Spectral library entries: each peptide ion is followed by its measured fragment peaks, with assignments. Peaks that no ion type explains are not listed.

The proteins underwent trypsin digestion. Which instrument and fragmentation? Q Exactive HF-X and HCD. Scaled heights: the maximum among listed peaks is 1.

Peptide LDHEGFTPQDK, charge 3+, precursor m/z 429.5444
102.057(0.11) "imm. E";
110.073(0.20) "imm. H";
120.083(0.80) "imm. F";
129.104(0.41) "y1-H2O";
130.088(0.15) "y1-NH3";
147.115(0.23) "y1";
229.121(0.12) "b2";
244.133(0.45) "y4++";
262.143(0.22) "y2";
341.151(0.17) "PQD internal";
390.203(0.13) "y3";
487.258(1.00) "y4";
552.245(0.14) "b5";
671.327(0.14) "a6";
699.318(0.31) "b6"
Reliability: firm